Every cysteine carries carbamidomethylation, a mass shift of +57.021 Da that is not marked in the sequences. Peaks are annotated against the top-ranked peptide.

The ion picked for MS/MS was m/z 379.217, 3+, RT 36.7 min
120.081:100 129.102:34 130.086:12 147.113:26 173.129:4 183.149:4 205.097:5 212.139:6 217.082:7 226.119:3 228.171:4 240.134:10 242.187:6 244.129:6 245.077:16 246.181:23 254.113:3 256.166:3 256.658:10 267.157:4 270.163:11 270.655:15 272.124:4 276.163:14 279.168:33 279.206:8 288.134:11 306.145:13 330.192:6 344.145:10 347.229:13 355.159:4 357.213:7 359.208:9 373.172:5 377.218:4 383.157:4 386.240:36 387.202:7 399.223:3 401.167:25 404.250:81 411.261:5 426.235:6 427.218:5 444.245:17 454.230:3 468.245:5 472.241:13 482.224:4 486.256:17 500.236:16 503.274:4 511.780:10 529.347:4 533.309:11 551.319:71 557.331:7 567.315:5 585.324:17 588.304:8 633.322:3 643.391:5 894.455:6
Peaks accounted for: 120.08 -> Imm-F; 404.25 -> y4; 551.32 -> y5; 386.24 -> y4-H2O; 129.10 -> y1-H2O; 147.11 -> y1; 246.18 -> y2; 585.32 -> b5; 486.26 -> b4; 245.08 -> int. DE; 276.16 -> y5(2+); 472.24 -> int. KDEV; 306.15 -> int. FGT; 347.23 -> y3; 130.09 -> y1-NH3; 533.31 -> y5-H2O; 288.13 -> int. FGT-H2O; 344.15 -> int. DEV; 511.78 -> y9(2+); 357.21 -> b3; 557.33 -> a5; 217.08 -> int. DE-CO; 242.19 -> b2; 244.13 -> int. KD; 894.46 -> y8; 567.32 -> b5-H2O; 373.17 -> int. KDE; 468.25 -> b4-H2O; 205.10 -> int. FG; 267.16 -> y5-H2O(2+); 228.17 -> y2-H2O; 355.16 -> int. KDE-H2O
Proposed sequence: IKDEVFGTVK (very strong)
Mods: none
Intensity explained: 70%
Cleavages seen: 9 of 9
Species: Homo sapiens
Measured neutral mass: 1134.629 Da
Order taken from the database: none

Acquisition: The sample was sourced from Homo sapiens. Method used for fragmentation: HCD.